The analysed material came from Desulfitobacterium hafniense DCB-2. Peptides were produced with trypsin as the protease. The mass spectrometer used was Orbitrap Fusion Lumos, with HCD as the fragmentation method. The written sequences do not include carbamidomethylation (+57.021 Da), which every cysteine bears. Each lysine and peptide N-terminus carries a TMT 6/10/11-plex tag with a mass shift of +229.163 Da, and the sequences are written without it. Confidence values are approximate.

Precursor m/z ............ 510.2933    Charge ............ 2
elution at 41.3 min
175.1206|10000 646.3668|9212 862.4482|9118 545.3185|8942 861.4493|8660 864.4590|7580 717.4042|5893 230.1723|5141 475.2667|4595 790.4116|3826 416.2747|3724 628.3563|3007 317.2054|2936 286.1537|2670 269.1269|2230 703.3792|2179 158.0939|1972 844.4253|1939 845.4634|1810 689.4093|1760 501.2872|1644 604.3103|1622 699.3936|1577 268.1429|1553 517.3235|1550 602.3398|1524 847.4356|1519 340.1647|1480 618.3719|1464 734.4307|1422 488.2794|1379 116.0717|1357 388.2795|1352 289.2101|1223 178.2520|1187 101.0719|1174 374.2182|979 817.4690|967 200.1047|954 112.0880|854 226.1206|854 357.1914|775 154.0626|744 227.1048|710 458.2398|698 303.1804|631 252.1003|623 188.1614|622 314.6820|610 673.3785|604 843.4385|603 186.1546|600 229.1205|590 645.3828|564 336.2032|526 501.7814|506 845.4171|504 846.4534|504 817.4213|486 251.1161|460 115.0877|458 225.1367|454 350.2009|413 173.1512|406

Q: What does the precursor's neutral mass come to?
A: First m/z − 1.00728, then × 2: 1018.572 Da.

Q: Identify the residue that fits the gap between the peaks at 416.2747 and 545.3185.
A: Subtraction gives 129.0438, which matches the residue mass of glutamate (E) (129.0426).

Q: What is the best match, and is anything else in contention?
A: SVETAQR (confident)

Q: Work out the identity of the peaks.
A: Q immonium at 101.0719, R-NH3 immonium at 112.0880, y1-NH3 at 158.0939, y1 at 175.1206, int AQ at 200.1047, int VE at 229.1205, whole tag at 230.1723, y2-NH3 at 286.1537, a1 at 289.2101, y2 at 303.1804, b1 at 317.2054, y3-NH3 at 357.1914, y3 at 374.2182, a2 at 388.2795, b2 at 416.2747, y4-NH3 at 458.2398, y4 at 475.2667, precursor-H2O++ at 501.2872, precursor-NH3++ at 501.7814, a3 at 517.3235, b3 at 545.3185, y5 at 604.3103, a4 at 618.3719, b4-H2O at 628.3563, b4 at 646.3668, a5 at 689.4093, b5-H2O at 699.3936, y6 at 703.3792, b5 at 717.4042, a6 at 817.4690, b6 at 845.4634